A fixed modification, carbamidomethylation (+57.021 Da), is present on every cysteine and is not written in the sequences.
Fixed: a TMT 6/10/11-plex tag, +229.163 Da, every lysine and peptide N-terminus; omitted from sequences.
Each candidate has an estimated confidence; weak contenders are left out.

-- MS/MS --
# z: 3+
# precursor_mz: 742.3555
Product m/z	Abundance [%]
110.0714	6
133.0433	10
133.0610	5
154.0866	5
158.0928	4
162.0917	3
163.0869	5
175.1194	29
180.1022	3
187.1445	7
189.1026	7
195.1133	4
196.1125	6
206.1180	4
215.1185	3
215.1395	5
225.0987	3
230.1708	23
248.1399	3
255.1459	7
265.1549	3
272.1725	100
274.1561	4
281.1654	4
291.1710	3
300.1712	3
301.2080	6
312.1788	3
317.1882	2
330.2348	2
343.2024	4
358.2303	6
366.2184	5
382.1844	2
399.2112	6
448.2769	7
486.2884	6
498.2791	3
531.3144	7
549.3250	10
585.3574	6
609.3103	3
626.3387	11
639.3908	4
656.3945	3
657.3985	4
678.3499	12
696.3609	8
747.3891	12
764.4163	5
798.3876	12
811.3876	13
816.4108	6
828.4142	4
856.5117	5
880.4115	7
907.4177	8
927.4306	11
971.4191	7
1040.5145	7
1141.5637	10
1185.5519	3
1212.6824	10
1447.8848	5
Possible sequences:
1. AFTM[Oxidation]DCITLEGDQVSHR | 99%
Modified residues: oxidation on M4
Monoisotopic mass: 2224.0455 Da
Intensity explained: 46%
Backbone bonds with an ion: 15 of 16
Protein: Structural maintenance of chromosomes protein 3 (SMC3, Q9UQE7)
Organism: Homo sapiens
Residues whose order the peaks leave open: G11-D12
Fragment annotation: 175.12 -> y(1)+, 312.18 -> y(2)+, 399.21 -> y(3)+, 498.28 -> y(4)+, 626.34 -> y(5)+, 798.39 -> y(7)+, 927.43 -> y(8)+, 1040.51 -> y(9)+, 1141.56 -> y(10)+, 301.21 -> b(1)+, 448.28 -> b(2)+, 549.33 -> b(3)+, 696.36 -> b(4)+, 811.39 -> b(5)+, 971.42 -> b(6)+, 1185.55 -> b(8)+, 158.09 -> y(1)-NH3+, 382.18 -> y(3)-NH3+, 609.31 -> y(5)-NH3+, 531.31 -> b(3)-H2O+, 678.35 -> b(4)-H2O+, 747.39 -> b(5)-CH4SO+, 907.42 -> b(6)-CH4SO+, 110.07 -> immonium H, 133.04 -> immonium C(cam), 230.17 -> tag ion

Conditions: The biological material was derived from Homo sapiens. Experimental condition: strain: iPSC line with NKX2-1 GFP and SFTPC tdTomato reporters; material: iPSC-derived alveolar epithelial type 2 cells; genotype: doxycycline-inducible KRAS G12D in AAVS1; extract: whole proteome; tmt mix: doxycycline vs vehicle. Protease: trypsin. The experiment used Q Exactive HF-X as its mass spectrometer. Fragment peaks have been charge-reduced to 1+ wherever their charge could be determined.